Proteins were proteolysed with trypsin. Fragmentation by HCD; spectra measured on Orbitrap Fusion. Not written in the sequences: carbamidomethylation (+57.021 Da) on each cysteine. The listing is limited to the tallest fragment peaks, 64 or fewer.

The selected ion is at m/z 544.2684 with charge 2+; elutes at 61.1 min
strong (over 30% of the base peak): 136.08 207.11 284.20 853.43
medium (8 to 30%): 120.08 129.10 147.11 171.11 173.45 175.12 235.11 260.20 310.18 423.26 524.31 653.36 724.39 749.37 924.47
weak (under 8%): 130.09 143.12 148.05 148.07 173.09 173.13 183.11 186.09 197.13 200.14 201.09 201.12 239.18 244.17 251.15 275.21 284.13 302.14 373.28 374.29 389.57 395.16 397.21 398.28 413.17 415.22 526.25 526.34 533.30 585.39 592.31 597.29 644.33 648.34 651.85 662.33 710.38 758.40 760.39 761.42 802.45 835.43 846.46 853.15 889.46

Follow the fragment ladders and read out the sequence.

The precursor at m/z 544.2684 with charge 2+ has a neutral mass of 1086.522 Da.

y ions, from the C-terminus, starting at water plus a proton (19.018):
y1 147.11: +128.09 = K
y2 310.18: +163.07 = Y
y3 423.26: +113.08 = L/I
y4 524.31: +101.05 = T
y6 724.39: +200.08 = a gap (could be A + E, in either order)
y7 853.43: +129.04 = E
y8 924.47: +71.04 = A
MH+ exceeds the last y ion by 163.06, corresponding to Y

From these steps alone: YAE[200.08]TLYK. L = Leu or Ile.

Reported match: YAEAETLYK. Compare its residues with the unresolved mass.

AE weighs 200.080, for the gap of 200.08.
Its calculated mass is 1086.523 Da, and the precursor gives 1086.522.

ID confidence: 0.99
Fragment annotation:
136.08  Imm-Y
207.11  a2
853.43  y7
924.47  y8
724.39  y6
129.10  y1-H2O
235.11  b2
147.11  y1
310.18  y2
524.31  y4
423.26  y3
835.43  y7-H2O
130.09  y1-NH3
201.09  int AE
173.09  int AE-CO
302.14  int AET
415.22  int AETL